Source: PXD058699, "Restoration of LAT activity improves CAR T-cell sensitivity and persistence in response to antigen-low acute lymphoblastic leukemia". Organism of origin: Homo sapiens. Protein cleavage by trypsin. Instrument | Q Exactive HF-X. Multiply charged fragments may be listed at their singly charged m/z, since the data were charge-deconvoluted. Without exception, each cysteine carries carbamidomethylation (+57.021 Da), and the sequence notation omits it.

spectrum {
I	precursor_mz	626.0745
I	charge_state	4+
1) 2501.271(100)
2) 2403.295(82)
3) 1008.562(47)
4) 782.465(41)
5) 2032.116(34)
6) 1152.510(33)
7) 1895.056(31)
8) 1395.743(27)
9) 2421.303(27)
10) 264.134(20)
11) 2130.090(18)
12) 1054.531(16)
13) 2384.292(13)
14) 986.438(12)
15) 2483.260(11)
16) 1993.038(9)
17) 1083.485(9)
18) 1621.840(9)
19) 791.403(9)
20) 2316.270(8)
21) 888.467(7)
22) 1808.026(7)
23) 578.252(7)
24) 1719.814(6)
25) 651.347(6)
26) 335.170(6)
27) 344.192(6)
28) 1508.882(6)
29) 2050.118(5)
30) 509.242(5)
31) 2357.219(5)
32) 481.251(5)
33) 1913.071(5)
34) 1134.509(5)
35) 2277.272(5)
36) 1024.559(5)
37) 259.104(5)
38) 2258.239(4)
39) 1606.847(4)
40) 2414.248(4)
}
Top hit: SGGGLHSVAEGVR(+6)LS(ph)PEPGR(+6)EGVR(+6)
Est. probability: 75%
Could also be: SGGGLHS(ph)VAEGVR(+6)LSPEPGR(+6)EGVR(+6) (confidence 15%)
From protein: Box C/D snoRNA protein 1 (ZNHIT6, Q9NWK9) | Residues: 11-34 | Protein's organism: Homo sapiens | Measured neutral mass: 2500.269 Da
Annotated peaks, assuming the first:
m/z 782.465: y7
m/z 1008.562: y9
m/z 1606.847: y14
m/z 1993.038: y18
m/z 2130.090: y19
m/z 2357.219: y22
m/z 2414.248: y23
m/z 259.104: b4
m/z 509.242: b6
m/z 1719.814: b17
m/z 1508.882: y14-H3PO4
m/z 1808.026: y17-H3PO4
m/z 1895.056: y18-H3PO4
m/z 2032.116: y19-H3PO4
m/z 2316.270: y23-H3PO4
m/z 1395.743: b15-H3PO4
m/z 1621.840: b17-H3PO4
m/z 888.467: b19-H3PO4(2+)
m/z 481.251: a6
m/z 2501.271: p